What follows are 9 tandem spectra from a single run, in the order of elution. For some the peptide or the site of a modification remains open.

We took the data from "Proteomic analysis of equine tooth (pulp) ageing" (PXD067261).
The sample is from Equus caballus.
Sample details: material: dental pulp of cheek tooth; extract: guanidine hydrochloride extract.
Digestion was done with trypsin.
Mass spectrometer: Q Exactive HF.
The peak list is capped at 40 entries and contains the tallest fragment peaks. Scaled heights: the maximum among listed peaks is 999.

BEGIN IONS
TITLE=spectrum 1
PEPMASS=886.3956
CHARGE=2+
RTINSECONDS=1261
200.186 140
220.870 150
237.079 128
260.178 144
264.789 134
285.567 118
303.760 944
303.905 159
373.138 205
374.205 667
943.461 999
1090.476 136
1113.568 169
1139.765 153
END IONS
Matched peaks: 373.138 = internal P(ox)GSD, 374.205 = y4, 943.461 = y10, 1113.568 = y12
Putative peptide: DGNP(ox)GSDGLP(ox)GRDGAP(ox)GGK
Reliability: very low

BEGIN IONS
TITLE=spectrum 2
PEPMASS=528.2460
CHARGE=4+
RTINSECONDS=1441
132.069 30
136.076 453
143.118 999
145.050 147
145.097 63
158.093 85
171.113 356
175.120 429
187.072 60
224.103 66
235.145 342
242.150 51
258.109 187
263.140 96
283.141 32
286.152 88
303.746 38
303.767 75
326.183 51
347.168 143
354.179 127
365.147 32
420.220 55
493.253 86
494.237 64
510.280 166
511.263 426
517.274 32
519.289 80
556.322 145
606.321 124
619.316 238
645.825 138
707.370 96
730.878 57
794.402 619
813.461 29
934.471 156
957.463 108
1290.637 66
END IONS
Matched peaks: nothing assigned
Putative peptide: unassigned

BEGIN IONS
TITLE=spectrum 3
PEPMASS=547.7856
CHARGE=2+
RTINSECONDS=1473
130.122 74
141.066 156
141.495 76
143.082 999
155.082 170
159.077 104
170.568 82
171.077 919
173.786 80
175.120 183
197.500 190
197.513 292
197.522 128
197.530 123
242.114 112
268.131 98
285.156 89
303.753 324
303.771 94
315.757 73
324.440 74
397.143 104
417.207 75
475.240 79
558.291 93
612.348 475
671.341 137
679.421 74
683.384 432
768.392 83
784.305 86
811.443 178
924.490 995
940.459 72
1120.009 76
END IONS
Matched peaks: 143.082 = a2, 155.082 = internal GP, 171.077 = b2, 175.120 = y1, 242.114 = internal P(ox)GA, 268.131 = internal GPP(ox), 612.348 = y6, 683.384 = y7, 811.443 = y9, 924.490 = y10
Putative peptide: GP(ox)P(ox)GAAGPP(ox)GLR
Reliability: very low

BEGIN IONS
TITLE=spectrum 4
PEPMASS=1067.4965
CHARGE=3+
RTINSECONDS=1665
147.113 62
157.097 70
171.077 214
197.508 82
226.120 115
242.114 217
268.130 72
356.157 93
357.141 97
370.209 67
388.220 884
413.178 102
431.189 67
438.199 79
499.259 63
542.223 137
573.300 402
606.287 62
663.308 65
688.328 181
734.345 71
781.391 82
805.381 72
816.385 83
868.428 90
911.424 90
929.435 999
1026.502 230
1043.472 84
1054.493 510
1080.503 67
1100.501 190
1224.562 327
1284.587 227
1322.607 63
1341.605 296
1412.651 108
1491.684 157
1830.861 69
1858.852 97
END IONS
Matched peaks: nothing assigned
Putative peptide: unknown

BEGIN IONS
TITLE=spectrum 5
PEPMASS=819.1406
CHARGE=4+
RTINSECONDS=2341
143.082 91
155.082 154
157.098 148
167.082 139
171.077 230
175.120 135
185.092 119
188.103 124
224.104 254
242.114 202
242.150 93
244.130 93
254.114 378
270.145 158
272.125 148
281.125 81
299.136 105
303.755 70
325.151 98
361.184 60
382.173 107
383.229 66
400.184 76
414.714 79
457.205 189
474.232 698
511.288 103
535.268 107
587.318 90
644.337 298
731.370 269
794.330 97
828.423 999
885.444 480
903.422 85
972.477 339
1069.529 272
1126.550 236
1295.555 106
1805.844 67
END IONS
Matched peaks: 143.082 = internal GP(ox)-CO, 155.082 = b2, 157.098 = internal GV, 167.082 = internal PS-H2O, 171.077 = internal GP(ox), 175.120 = y1, 185.092 = internal PS, 224.104 = b3-H2O, 242.114 = b3, 242.150 = internal LGA, 254.114 = internal P(ox)GT-H2O, 270.145 = internal P(ox)GV, 272.125 = internal P(ox)GT, 281.125 = b4-H2O, 299.136 = b4, 361.184 = y3, 383.229 = internal P(ox)GVL, 400.184 = internal P(ox)GTAG, 414.714 = y8 2+, 457.205 = y4-NH3, 474.232 = y4, 511.288 = internal P(ox)GVLGA, 535.268 = y11 2+, 587.318 = y5, 644.337 = y6, 731.370 = y7, 828.423 = y8, 885.444 = y9, 903.422 = b20 2+, 972.477 = y10, 1069.529 = y11, 1126.550 = y12, 1295.555 = b14, 1805.844 = b20
Putative peptide: GPSGP(ox)P(ox)GP(ox)DGNKGEP(ox)GVLGAP(ox)GTAGPSGPSGLP(ox)GER
Reliability: very low

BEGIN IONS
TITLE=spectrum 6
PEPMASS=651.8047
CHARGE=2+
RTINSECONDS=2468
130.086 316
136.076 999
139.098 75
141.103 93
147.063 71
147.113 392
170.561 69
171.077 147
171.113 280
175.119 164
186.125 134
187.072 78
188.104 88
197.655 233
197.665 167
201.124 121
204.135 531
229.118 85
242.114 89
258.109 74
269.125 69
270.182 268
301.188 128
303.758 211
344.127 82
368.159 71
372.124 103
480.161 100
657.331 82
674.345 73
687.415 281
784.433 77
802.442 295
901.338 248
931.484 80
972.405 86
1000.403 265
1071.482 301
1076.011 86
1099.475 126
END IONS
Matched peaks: 130.086 = y1-NH3, 147.113 = y1, 186.125 = y2-H2O, 204.135 = y2, 344.127 = a3, 372.124 = b3, 687.415 = y6, 784.433 = y7-H2O, 802.442 = y7, 901.338 = b7, 931.484 = y8, 972.405 = a8, 1000.403 = b8, 1071.482 = a9, 1099.475 = b9
Putative peptide: C(pyrocam)DLEDERVVGK
Reliability: moderate

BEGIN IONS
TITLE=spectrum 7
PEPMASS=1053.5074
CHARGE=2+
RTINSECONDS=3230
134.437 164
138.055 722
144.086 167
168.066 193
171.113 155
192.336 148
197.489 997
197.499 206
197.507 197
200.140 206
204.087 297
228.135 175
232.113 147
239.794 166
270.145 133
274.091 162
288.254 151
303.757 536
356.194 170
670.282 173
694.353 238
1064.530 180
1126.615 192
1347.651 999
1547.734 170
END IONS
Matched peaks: 200.140 = a2, 228.135 = b2, 356.194 = b3, 670.282 = b6-NH3, 694.353 = y6, 1064.530 = y9, 1347.651 = y12, 1547.734 = y14
Putative peptide: NLQMAEAPADLEQPTSSFR as its M+1 isotope
Reliability: high
Elemental formula: C89H141N25O32S; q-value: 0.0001; Organism: Equus caballus

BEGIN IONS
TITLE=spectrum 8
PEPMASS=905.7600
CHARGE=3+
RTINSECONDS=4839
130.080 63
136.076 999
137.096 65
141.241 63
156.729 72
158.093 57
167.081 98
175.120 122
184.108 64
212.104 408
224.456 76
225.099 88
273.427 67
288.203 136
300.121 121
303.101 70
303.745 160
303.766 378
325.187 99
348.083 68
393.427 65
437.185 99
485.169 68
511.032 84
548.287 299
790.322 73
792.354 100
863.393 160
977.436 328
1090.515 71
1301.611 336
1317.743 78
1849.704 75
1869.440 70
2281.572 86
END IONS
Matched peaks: 136.076 = Imm-Y, 158.093 = y1-NH3, 175.120 = y1, 184.108 = internal PN-CO, 212.104 = internal PN, 288.203 = y2, 325.187 = internal PNI, 437.185 = internal LC(cam)Y, 548.287 = y4, 792.354 = y6, 863.393 = y7, 977.436 = y8, 1090.515 = y9, 1301.611 = y11
Putative peptide: VGEDADLLC(cam)YLYPNINAEDMELR as its M+2 isotope
Reliability: high
Elemental formula: C117H181N29O41S2; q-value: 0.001; Organism: Equus caballus

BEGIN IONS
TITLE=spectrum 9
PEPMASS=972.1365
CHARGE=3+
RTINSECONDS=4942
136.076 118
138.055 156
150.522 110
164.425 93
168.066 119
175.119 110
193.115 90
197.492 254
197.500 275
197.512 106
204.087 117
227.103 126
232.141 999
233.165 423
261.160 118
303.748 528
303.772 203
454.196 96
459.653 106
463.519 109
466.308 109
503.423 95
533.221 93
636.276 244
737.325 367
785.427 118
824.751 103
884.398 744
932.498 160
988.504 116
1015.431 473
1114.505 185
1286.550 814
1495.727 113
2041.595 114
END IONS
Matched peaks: 175.119 = y1, 227.103 = internal PE, 232.141 = y2, 233.165 = a2, 261.160 = b2, 636.276 = y6, 737.325 = y7, 884.398 = y8, 1015.431 = y9, 1114.505 = y10, 1286.550 = y12
Putative peptide: LFENQLTGPESIANIGDVMFTGTMDGR as its M+1 isotope
Reliability: high
Elemental formula: C125H197N33O43S2; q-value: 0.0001; Organism: Equus caballus